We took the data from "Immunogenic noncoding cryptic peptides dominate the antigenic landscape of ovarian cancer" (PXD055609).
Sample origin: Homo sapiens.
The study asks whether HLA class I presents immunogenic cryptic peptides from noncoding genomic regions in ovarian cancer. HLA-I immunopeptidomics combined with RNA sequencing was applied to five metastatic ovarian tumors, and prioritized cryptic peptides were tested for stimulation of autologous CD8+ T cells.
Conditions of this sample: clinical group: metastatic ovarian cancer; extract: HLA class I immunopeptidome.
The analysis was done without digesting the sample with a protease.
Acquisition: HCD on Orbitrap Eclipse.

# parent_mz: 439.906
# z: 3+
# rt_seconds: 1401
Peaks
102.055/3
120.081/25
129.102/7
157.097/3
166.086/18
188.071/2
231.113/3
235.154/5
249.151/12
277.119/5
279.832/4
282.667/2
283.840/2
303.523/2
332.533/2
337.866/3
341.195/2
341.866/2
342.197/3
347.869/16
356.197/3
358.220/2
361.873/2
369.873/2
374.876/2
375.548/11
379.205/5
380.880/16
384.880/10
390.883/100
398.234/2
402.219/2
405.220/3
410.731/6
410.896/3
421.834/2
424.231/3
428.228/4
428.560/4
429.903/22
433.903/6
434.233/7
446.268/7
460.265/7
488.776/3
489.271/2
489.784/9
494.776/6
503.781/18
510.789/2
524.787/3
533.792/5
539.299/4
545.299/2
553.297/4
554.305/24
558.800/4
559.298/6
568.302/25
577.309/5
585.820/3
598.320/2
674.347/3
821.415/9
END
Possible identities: {"SPRRPSRVSEF": "probable, 90%"}
PTMs: none; Elemental formula: C56H92N20O17; Monoisotopic mass: 1316.6949 Da; From protein: G protein-regulated inducer of neurite outgrowth 3 (GPRIN3, Q6ZVF9); Precursor neutral mass: 1316.696 Da
Matched peaks:
mz,ion
102.055,imm(E)
120.081,imm(F)
157.097,a2
166.086,y1
249.151,b4²⁺
277.119,y2-H2O
341.195,b3
410.731,b7-NH3²⁺
410.896,y10³⁺
433.903,p-H2O³⁺
434.233,p-NH3³⁺
460.265,b8-NH3²⁺
503.781,b9-NH3²⁺
558.800,y9-NH3²⁺
559.298,y9-NH3²⁺ 13C
568.302,b10-NH3²⁺
821.415,y7